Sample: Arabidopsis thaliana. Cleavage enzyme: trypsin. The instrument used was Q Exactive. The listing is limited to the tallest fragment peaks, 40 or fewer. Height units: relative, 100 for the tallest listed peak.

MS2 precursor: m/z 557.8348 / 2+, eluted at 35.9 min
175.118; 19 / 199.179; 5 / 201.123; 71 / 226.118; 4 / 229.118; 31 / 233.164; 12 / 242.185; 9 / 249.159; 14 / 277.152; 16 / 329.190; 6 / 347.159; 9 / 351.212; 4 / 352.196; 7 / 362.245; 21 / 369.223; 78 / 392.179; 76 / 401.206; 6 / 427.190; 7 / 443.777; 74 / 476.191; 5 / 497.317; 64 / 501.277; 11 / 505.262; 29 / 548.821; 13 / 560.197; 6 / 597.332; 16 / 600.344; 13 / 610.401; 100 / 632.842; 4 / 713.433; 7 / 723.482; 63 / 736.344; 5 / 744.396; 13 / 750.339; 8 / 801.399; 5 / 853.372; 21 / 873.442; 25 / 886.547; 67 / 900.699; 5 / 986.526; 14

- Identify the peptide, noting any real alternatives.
  DIYLLKPPR
Estimated probability: 0.99
Could also be: none

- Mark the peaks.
  y1 at 175.118; y3 at 369.223; y4 at 497.317; y4++ at 249.159; y5 at 610.401; y6 at 723.482; y6++ at 362.245; y7 at 886.547; y7++ at 443.777; b2 at 229.118; b3 at 392.179; b4 at 505.262; y3-H2O at 351.212; y3-NH3 at 352.196; a2 at 201.123; precursor-H2O++ at 548.821; internal LK at 242.185; internal IY at 277.152